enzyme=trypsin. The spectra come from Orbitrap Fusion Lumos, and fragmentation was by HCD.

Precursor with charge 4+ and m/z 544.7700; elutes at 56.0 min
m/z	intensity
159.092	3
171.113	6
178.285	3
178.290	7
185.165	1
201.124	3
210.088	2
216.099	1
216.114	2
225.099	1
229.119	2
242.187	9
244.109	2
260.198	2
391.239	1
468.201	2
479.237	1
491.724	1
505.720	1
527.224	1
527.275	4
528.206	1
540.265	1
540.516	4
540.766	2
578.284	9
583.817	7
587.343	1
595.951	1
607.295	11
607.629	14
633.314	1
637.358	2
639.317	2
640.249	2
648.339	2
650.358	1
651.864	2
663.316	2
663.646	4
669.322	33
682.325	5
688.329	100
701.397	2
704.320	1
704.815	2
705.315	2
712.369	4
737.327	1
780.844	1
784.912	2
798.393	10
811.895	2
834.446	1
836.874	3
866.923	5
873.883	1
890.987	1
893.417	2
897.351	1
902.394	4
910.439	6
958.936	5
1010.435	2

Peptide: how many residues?
18 residues.

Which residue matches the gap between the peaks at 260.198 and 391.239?
Peak-to-peak difference 131.041; matches methionine (M), residue mass 131.040.

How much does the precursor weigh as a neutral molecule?
Using (m/z − 1.00728) × 4, the mass is 2175.051 Da.

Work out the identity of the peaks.
688.33,y17 3+
669.32,y16 3+
607.63,y15 3+ 13C
607.30,y15 3+
798.39,y13 2+
242.19,y2-H2O
578.28,y14 3+
583.82,y9 2+
910.44,y15 2+
171.11,b2
958.94,b16 2+
866.92,y14 2+
527.28,y8 2+
540.52,precursor-NH3 4+
712.37,y11 2+
159.09,imm(W)
216.11,int(GW-CO)
648.34,y10 2+
244.11,int(GW)
893.42,b15 2+
1010.44,b9
468.20,int(GWSH)
540.77,precursor-NH3 4+ 13C
260.20,y2
225.10,int(SH)
595.95,b15 3+
391.24,y3
540.27,precursor-H2O 4+
505.72,b9 2+

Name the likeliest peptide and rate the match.
LGWSHGDQEIFTREEMIK (0.99)

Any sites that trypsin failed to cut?
1, located after R13.

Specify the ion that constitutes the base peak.
The identity of the m/z 688.329 peak is y17 3+: the last 17 residues (GWSHGDQEIFTREEMIK), charge 3+.

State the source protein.
Glutamate--tRNA ligase (gltX, Q8XBN2), residues 267 to 284.

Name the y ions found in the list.
y2, y3, y8, y9, y10, y11, y13, y14, y15, y16 and y17.